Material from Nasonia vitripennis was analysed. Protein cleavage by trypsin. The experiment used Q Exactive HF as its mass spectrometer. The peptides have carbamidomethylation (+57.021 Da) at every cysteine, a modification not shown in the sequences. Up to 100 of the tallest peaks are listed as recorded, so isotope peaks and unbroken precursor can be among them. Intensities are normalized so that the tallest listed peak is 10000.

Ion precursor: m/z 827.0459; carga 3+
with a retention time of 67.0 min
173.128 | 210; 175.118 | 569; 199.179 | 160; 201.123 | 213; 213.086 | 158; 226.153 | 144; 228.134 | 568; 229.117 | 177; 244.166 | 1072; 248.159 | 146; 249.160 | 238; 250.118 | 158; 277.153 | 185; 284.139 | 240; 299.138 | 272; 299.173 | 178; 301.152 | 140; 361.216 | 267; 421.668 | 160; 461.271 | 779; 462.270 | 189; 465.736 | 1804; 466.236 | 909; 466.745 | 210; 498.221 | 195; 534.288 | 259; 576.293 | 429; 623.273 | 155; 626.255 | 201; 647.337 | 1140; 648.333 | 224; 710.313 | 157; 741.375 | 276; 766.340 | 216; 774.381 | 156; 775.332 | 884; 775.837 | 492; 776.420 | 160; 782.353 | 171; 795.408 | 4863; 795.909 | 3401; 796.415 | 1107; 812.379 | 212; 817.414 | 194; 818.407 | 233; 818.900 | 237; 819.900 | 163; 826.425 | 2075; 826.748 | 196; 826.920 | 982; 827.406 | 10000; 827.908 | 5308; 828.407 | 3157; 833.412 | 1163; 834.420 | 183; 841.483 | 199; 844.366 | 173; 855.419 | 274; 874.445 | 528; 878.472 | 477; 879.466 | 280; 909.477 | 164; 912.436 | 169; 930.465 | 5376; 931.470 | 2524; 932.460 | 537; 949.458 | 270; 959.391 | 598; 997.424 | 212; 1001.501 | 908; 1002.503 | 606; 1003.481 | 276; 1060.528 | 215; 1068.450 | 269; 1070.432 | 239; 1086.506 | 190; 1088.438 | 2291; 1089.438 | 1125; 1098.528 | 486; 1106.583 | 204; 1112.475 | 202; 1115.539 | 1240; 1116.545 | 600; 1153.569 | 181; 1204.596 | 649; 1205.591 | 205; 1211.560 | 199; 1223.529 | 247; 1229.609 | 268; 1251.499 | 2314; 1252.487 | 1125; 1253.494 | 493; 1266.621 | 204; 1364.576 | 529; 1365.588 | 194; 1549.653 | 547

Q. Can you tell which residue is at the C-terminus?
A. Lysine, symbol K.

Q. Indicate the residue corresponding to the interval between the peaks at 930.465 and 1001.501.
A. The gap amounts to 71.036; the matching residue is alanine (A) at residue mass 71.037.

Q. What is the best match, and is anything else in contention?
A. KLEQDDDDEYLNAPWADGGSLK (secure)

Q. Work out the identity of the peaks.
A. int SL-CO at 173.128; int SL at 201.123; int LN at 228.134; int YL-CO at 249.160; int YL at 277.153; int PW at 284.139; int LNA at 299.173; y5 at 461.271; y5 M+1 at 462.270; y9++ at 465.736; y9++ M+1 at 466.236; y6 at 576.293; b10++ at 626.255; y7 at 647.337; b13++ at 775.332; b13++ M+1 at 775.837; y8 at 833.412; y8 M+1 at 834.420; b7 at 844.366; y9 at 930.465; y9 M+1 at 931.470; b8 at 959.391; y10 at 1001.501; y10 M+1 at 1002.503; b9-H2O at 1070.432; b9 at 1088.438; b9 M+1 at 1089.438; y11-NH3 at 1098.528; y11 at 1115.539; y11 M+1 at 1116.545; b10 at 1251.499; b11 at 1364.576; b11 M+1 at 1365.588; b13 at 1549.653

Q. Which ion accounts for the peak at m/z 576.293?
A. The identity of the m/z 576.293 peak is y6: the last 6 residues (DGGSLK), charge 1+.